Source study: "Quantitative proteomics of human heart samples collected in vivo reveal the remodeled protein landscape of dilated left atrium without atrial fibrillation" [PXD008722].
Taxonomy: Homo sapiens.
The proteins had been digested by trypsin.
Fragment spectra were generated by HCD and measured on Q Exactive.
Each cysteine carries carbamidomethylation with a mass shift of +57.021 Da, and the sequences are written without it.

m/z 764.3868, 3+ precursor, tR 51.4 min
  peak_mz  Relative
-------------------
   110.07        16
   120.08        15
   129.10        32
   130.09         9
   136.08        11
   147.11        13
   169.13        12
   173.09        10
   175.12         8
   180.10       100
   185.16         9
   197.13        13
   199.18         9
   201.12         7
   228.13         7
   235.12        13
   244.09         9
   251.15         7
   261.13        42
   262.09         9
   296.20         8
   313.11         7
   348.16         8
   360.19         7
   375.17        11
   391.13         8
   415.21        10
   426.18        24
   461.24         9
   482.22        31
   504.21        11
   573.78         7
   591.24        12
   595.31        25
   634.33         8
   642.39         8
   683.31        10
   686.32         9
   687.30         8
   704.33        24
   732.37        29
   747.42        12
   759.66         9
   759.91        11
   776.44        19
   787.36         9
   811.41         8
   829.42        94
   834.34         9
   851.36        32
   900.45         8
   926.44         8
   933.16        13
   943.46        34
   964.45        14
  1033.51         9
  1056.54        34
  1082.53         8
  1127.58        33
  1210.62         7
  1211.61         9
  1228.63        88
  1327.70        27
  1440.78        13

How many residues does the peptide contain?
It contains 20 residues.

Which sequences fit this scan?
LM(ox)NESLM(ox)LVTALNPHIGYDK
Certainty: 99%
Other candidates: n/a

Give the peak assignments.
y1 147.11 | y4 482.22 | y5 595.31 | y6 732.37 | y7 829.42 | y7^2 415.21 | y8 943.46 | y9 1056.54 | y10 1127.58 | y11 1228.63 | y12 1327.70 | y13 1440.78 | b2 261.13 | b3 375.17 | b4 504.21 | b5 591.24 | b6 704.33 | b7 851.36 | b8 964.45 | y1-H2O 129.10 | y1-NH3 130.09 | y7-H2O 811.41 | y8-NH3 926.44 | y11-H2O 1210.62 | y11-NH3 1211.61 | b2-CH4SO 197.13 | b6-H2O 686.32 | b6-NH3 687.30 | b7-CH4SO 787.36 | b7-NH3 834.34 | b8-CH4SO 900.45 | int TA 173.09 | int SL 201.12 | int LN 228.13 | int PH 235.12 | int NE 244.09 | int HI 251.15 | int M(ox)N 262.09 | int SLM(ox) 348.16 | int M(ox)LV 360.19 | int M(ox)NE 391.13 | int SLM(ox)L 461.24 | int PHIGYD 683.31 | immonium H 110.07 | immonium Y 136.08

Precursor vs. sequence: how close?
A theoretical m/z of 764.3852 puts the error at +2.1 ppm.

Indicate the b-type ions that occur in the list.
b2, b3, b4, b5, b6, b7 and b8.

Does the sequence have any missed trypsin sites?
There are none.

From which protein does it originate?
Fumarate hydratase, mitochondrial (FH, P07954), residues 448 to 467.